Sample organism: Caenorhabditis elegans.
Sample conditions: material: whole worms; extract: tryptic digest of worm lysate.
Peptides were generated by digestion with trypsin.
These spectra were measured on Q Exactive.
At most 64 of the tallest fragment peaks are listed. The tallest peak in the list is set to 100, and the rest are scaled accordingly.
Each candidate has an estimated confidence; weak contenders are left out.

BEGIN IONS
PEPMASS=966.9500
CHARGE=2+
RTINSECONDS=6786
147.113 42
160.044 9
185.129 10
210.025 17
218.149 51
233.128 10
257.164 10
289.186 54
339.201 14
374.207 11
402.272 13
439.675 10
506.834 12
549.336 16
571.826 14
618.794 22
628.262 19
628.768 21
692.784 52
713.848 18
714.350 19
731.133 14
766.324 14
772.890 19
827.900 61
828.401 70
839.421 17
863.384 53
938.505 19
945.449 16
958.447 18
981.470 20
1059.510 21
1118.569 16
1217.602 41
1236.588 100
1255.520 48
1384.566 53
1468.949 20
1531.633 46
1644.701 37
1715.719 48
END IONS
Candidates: {"YDLDRSENFDEFLAAK": "99%"}
Formula: C86H125N21O30
Precursor error: -2.4 ppm
Bond coverage: 8 of 15
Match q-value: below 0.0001
Species: Caenorhabditis elegans
Neutral mass: 1931.885 Da
Order not fixed by the main ion series: Y1-D2, L3-D4, R5-D10
What each peak is: 147.11 (y1), 218.15 (y2), 289.19 (y3), 402.27 (y4), 549.34 (y5), 713.85 (y12++), 827.90 (y14++), 1255.52 (b10), 628.26 (b10++), 1384.57 (b11), 692.78 (b11++), 1531.63 (b12), 766.32 (b12++), 1644.70 (b13), 958.45 (precursor-NH3++), 185.13 (int(LA)), 628.77 (b10++ 13C), 714.35 (y12++ 13C), 828.40 (y14++ 13C)